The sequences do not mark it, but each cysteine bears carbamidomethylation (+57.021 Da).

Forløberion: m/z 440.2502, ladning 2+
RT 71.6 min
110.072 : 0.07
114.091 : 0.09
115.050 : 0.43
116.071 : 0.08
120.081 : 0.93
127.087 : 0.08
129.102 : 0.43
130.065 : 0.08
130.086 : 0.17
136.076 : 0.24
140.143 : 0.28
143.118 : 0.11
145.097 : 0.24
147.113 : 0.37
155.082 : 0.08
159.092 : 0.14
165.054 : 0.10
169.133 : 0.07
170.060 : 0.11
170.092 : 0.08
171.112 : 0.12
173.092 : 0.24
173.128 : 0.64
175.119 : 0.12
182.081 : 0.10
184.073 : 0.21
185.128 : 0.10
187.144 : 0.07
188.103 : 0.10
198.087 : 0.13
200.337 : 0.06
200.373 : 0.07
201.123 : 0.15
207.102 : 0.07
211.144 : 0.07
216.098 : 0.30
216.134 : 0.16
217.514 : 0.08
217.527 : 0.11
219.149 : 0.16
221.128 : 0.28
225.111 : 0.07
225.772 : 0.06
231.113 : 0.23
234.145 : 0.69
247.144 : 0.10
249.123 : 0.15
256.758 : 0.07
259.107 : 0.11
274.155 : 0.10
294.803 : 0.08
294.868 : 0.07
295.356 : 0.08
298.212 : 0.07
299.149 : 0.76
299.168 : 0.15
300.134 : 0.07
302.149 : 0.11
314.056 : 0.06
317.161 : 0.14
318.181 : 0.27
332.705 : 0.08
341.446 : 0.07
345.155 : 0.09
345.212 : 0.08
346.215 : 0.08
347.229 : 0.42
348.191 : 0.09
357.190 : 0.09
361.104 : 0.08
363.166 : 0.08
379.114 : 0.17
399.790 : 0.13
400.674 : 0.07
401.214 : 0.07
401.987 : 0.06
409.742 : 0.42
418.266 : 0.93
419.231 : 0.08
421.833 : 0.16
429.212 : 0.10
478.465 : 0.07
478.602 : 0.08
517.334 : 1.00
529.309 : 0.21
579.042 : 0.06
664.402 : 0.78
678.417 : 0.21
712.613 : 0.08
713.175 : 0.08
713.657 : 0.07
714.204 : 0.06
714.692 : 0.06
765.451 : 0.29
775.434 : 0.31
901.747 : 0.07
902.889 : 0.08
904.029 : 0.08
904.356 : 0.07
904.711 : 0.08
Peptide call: [Carbamyl]-ATFVALSK
Match confidence: probable
PTMs: carbamylation on the N-terminus | Formula: C40H66N10O12 | Mass error: -0.4 ppm | Share of listed intensity explained: 44% | Bonds covered: 7 of 7 | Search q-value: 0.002 | From protein: Small ribosomal subunit protein uS5 (rps2, Q9C1U8) | Protein's organism: Phaffia rhodozyma
Ion assignments: {"b1": 115.050, "Imm-F": 120.081, "y1-H2O": 129.102, "y1-NH3": 130.086, "y1": 147.113, "a2": 188.103, "b2-H2O": 198.087, "y4-NH3++": 201.123, "b2": 216.098, "y2-H2O": 216.134, "y2": 234.145, "internal FVA": 318.181, "y6++": 332.705, "b3-H2O": 345.155, "y3": 347.229, "internal TFV": 348.191, "b3": 363.166, "y4": 418.266, "internal TFVA": 419.231, "y5": 517.334, "y6": 664.402, "y7": 765.451}

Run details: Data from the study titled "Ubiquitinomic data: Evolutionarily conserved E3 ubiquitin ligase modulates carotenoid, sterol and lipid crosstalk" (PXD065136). The biological material was derived from Phaffia rhodozyma. The sample: strain: CBS 6938; material: cells; time: 12 h culture; extract: K-ε-GG ubiquitin remnant peptide enrichment. The protease here was trypsin. Fragment spectra were generated by HCD and measured on Q Exactive HF-X.